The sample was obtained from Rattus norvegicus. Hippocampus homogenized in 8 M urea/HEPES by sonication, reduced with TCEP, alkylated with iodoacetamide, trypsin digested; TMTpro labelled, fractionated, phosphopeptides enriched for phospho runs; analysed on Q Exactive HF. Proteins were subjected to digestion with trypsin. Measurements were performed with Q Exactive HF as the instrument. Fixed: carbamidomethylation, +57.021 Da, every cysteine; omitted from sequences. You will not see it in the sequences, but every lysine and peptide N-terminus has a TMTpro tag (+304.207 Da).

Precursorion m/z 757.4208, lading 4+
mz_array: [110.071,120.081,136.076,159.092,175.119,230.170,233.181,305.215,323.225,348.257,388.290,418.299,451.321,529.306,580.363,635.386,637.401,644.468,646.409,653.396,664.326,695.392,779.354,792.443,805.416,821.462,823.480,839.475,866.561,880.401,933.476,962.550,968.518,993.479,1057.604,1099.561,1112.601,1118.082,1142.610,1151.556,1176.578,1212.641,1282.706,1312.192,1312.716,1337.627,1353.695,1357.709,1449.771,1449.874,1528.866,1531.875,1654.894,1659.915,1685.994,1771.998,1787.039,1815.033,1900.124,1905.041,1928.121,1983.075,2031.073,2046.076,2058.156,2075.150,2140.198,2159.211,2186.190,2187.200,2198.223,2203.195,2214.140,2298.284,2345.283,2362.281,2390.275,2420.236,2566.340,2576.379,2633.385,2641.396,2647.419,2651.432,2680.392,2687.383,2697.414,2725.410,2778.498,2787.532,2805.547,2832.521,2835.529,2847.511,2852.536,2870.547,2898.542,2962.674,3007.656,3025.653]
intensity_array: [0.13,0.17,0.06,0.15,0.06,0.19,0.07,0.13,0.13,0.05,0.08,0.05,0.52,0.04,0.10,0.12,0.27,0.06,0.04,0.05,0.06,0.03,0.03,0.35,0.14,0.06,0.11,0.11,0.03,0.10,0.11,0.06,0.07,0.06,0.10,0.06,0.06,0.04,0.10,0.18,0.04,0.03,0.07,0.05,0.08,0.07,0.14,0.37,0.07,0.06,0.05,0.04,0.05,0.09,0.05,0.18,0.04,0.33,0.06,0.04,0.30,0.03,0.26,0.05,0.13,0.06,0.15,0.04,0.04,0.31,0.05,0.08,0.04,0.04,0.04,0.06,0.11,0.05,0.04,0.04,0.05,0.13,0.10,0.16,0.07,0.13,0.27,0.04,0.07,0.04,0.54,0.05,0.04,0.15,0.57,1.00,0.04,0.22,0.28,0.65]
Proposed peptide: KEEEKEELM(ox)EWWK
Confidence: leaning, 75%
Not ruled out: KEEEKEELMEW(ox)WK [doubtful, 15%]; KEEEKEELMEWW(ox)K [doubtful, 10%]
The peaks do not settle the modification site.
Protein match: Carboxypeptidase E (Cpe, P15087)
Taxon: Rattus norvegicus
Neutral mass: 3025.654 Da
Fragment matches (best match):
451.321: y1+
637.401: y2+
823.480: y3+
1099.561: y5+
1212.641: y6+
866.561: b2+
1685.994: b6+
1815.033: b7+
1928.121: b8+
2075.150: b9+
2390.275: b11+
2576.379: b12+
2140.198: b10-CH4SO+
2186.190: b10-H2O+
1787.039: a7+
1900.124: a8+
2362.281: a11+
159.092: immonium W
305.215: whole tag